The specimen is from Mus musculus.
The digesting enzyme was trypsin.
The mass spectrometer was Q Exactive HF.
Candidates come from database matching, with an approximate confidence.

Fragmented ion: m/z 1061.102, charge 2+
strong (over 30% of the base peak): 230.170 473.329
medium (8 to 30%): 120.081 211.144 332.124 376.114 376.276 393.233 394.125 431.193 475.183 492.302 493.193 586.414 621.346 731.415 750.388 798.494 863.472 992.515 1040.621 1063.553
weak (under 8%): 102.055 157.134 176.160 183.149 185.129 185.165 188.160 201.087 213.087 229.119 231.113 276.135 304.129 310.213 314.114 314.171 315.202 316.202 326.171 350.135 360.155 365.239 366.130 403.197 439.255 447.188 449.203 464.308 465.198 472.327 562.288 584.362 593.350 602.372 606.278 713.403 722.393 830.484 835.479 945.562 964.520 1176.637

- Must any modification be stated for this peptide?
  Yes; a TMT 6/10/11-plex tag on the N-terminus and a TMT 6/10/11-plex tag on K14.

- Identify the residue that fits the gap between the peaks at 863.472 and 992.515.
  The distance between the peaks is 129.043, which fits the residue mass of glutamate (E), 129.043.

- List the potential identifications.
  (tmt)-YVEELEALFPDLPK(tmt)
Est. probability: 0.99

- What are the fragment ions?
  376.276 [y1], 473.329 [y2], 586.414 [y3], 798.494 [y5], 945.562 [y6], 393.233 [b1], 492.302 [b2], 621.346 [b3], 750.388 [b4], 863.472 [b5], 992.515 [b6], 1063.553 [b7], 1176.637 [b8], 365.239 [a1], 464.308 [a2], 593.350 [a3], 722.393 [a4], 835.479 [a5], 964.520 [a6], 157.134 [int. AL-CO], 183.149 [int. LP-CO], 185.129 [int. AL], 201.087 [int. EA], 211.144 [int. LP], 213.087 [int. PD], 229.119 [int. VE], 314.171 [int. LEA], 326.171 [int. PDL], 360.155 [int. FPD], 102.055 [immonium E], 120.081 [immonium F], 230.170 [intact tag]

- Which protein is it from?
  Exopolyphosphatase PRUNE1 (Prune1, Q8BIW1), residues 197 to 210.

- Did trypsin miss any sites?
  Zero missed sites.

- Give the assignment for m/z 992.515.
  m/z: 992.515 | Ion: b6 | Description: the first 6 residues (YVEELE), charge 1+

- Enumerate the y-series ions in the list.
  y1, y2, y3, y5 and y6.